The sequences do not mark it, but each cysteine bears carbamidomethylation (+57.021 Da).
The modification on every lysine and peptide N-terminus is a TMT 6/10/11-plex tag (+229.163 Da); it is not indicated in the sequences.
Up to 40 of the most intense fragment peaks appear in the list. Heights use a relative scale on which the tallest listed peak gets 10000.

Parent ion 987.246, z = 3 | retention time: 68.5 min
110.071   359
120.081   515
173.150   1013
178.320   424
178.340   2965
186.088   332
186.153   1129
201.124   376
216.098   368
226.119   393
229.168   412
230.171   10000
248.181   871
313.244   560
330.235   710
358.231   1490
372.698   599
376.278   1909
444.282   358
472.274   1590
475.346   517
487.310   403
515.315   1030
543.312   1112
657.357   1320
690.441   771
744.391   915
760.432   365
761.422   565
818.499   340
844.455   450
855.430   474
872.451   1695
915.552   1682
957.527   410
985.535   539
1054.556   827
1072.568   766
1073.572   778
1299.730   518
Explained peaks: {"y1": 376.278, "y2": 475.346, "y5": 690.441, "y6": 818.499, "y7": 915.552, "b1": 358.231, "b2": 472.274, "b3": 543.312, "b4": 657.357, "b5": 744.391, "b6": 872.451, "b7": 985.535, "b8": 1072.568, "b6-NH3": 855.430, "b8-H2O": 1054.556, "a1": 330.235, "a2": 444.282, "a3": 515.315, "a6": 844.455, "int NA": 186.088, "int LS": 201.124, "int SQ": 216.098, "int PQ": 226.119, "int EK": 487.310, "imm. F": 120.081, "whole tag": 230.171, "b8 M+1": 1073.572}
Putative peptide: QNANSQLSILFIEKPQGGTVK
Confidence: 99%
Molecular formula: C124[13C]12H226N31[15N]3O38
Theoretical neutral mass: 2958.7111 Da
Source protein: Myosin-binding protein C, slow-type (MYBPC1, Q00872)
Protein positions: 50-70
Order not fixed by the main ion series: I9-K14, G17-T19

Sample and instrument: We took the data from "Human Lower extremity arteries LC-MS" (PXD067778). Material from Homo sapiens was analysed. Experimental condition: material: lower extremity artery. The peptides come from proteins digested with trypsin. Acquisition: HCD on TripleTOF 5600.